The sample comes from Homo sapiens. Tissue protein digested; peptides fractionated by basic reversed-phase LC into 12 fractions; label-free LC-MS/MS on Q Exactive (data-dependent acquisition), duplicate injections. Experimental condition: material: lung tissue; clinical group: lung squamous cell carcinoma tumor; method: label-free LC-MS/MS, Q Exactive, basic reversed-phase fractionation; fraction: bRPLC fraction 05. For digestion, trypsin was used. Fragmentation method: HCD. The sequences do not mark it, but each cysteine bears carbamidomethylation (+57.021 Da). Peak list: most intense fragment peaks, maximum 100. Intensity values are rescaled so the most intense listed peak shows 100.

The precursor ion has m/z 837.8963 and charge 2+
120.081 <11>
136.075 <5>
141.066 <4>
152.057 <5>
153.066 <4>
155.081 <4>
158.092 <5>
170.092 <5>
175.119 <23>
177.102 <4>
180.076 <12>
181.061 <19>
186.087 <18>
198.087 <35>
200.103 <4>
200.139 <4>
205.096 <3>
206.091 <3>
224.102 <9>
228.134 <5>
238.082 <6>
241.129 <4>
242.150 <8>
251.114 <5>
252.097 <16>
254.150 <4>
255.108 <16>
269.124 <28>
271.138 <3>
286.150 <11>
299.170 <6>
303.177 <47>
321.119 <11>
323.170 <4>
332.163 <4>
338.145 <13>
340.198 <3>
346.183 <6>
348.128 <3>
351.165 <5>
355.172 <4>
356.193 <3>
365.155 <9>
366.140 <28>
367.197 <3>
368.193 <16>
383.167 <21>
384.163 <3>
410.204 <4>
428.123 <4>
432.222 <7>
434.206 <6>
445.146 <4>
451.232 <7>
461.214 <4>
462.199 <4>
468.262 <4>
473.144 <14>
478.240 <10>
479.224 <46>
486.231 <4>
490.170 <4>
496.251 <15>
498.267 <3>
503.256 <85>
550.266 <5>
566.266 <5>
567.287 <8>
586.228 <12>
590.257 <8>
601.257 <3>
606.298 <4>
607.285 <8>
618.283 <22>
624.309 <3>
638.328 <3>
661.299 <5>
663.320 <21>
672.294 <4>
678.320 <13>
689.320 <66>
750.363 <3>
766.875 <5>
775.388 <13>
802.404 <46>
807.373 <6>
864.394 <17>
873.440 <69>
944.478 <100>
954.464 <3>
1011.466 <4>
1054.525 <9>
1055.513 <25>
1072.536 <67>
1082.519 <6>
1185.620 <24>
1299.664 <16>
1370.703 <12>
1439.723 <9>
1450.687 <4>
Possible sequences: {"[Carbamyl]-QCASLQAAIADAEQR": "99%"}
Mods: carbamylation on the N-terminus
Formula: C66H111N23O26S
Error: -0.6 ppm
Matched intensity: 50%
Bond coverage: 11 of 14
From protein: Keratin, type II cytoskeletal 6C (KRT6C, P48668)
Protein's organism: Homo sapiens
Order not fixed by the main ion series: Q1-S4
Fragment ions: y(1)-NH3 = 158.09; y(1) = 175.12; int. QA = 200.10; int. LQ = 242.15; int. QAA = 271.14; y(2)-NH3 = 286.15; y(2) = 303.18; y(3) = 432.22; b(4)-NH3 = 473.14; y(4)-NH3 = 486.23; b(4) = 490.17; y(4) = 503.26; b(5)-NH3 = 586.23; y(5)-NH3 = 601.26; y(5) = 618.28; y(6)-NH3 = 672.29; y(6) = 689.32; y(7) = 802.40; y(8) = 873.44; y(9) = 944.48; y(10)-H2O = 1054.53; y(10)-NH3 = 1055.51; y(10) = 1072.54; y(11) = 1185.62